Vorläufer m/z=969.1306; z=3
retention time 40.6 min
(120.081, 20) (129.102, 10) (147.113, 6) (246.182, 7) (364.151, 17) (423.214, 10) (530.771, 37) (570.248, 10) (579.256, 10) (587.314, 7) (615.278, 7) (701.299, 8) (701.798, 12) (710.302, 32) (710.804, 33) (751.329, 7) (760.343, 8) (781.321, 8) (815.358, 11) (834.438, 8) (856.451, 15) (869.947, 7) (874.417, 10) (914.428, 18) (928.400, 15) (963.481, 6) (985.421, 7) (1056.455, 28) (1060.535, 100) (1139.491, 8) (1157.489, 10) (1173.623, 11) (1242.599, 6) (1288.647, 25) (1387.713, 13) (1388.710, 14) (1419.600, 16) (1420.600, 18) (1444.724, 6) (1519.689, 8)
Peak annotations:
* 147.113 = y1
* 246.182 = y2
* 834.438 = y7
* 963.481 = y8
* 1060.535 = y9
* 530.771 = y9(2+)
* 1173.623 = y10
* 587.314 = y10(2+)
* 1288.647 = y11
* 1387.713 = y12
* 423.214 = b3
* 781.321 = b6
* 928.400 = b7
* 985.421 = b8
* 1056.455 = b9
* 579.256 = b10(2+)
* 1419.600 = b12
* 710.302 = b12(2+)
* 129.102 = y1-18
* 1139.491 = b10-18
* 570.248 = b10-18(2+)
* 701.299 = b12-18(2+)
* 701.798 = b12-17(2+)
* 751.329 = b13-17(2+)
* 914.428 = b16-18(2+)
* 364.151 = internal-TFD
* 615.278 = internal-PEEMK
* 120.081 = Imm-F
* 710.804 = b12(2+) 13C
* 1388.710 = y12 13C
* 1420.600 = b12 13C
Likeliest peptide: VWHDENFGATFDVVDIPEEMKAEVK
How sure: 0.99
Alternative assignments: none in contention
Chemical formula: C131H193N31O42S; Mass error: +2.1 ppm; Matched intensity: 87%; Protein: Elongation factor G (fusA, F0REZ0); Location: 196-220; Taxon: Cellulophaga lytica; Termini: one end was not made by the enzyme; Order not shown by the fragments: V1-H3, D4-N6, F11-D12, E19-E23

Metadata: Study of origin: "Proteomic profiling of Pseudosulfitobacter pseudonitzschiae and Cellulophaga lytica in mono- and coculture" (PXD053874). The study covers Cellulophaga lytica and Pseudosulfitobacter pseudonitzschiae. Cells harvested from RMAR agar plates, lysed in SDS/DTT buffer by sonication, digested using protein aggregation capture on microparticles; nano-LC (nLC1000) Orbitrap Exploris 480 data-dependent MS/MS, label-free quantification with MaxQuant. The sample: material: cells from agar colonies; medium: RMAR agar (1.2% agar). Digestion was done with trypsin. MS instrument: Orbitrap Exploris 480 | fragmentation: HCD.